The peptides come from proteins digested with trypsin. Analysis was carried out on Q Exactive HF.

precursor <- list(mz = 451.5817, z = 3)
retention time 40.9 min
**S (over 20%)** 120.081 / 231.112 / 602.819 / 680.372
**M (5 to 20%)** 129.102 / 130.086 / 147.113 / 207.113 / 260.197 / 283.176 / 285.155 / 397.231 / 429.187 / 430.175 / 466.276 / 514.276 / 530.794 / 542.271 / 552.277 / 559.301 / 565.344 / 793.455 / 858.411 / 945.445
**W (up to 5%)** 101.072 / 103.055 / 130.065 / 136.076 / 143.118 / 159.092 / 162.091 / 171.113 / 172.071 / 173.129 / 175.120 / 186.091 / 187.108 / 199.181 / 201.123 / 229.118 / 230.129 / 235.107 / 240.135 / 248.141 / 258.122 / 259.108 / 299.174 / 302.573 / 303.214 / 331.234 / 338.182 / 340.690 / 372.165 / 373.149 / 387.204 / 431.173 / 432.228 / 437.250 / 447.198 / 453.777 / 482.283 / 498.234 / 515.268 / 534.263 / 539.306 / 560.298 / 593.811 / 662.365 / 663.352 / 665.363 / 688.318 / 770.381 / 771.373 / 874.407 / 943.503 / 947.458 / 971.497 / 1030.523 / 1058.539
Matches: {"QFNGLLDVYRK": "50%", "QFNGLIDVYRK": "50%"}
Mass alone cannot separate the I and L versions.
Assignments, taking the likeliest candidate: immonium F = 120.08; y5 = 680.37; y1 = 147.11; y4 = 565.34; b4-H2O = 429.19; y6 = 793.46; y3 = 466.28; y1-H2O = 129.10; b5-H2O = 542.27; y1-NH3 = 130.09; y6++ = 397.23; b4-NH3 = 430.18; y4++ = 283.18; y9-NH3++ = 530.79; int NGL = 285.16; int NG = 172.07; int GL-CO = 143.12; y5++ = 340.69; y8++ = 482.28; immonium Y = 136.08; b3-NH3 = 373.15; b7-H2O = 770.38; y2 = 303.21; b2-NH3 = 259.11; a1 = 101.07; a2 = 248.14; y5-H2O = 662.37; y9++ = 539.31; int GL = 171.11; y5-NH3 = 663.35; int LD = 229.12; b4 = 447.20; int LD-CO = 201.12; b2-H2O = 258.12; b7-NH3 = 771.37; y7++ = 453.78; int DVYR = 534.26; b3-H2O = 372.17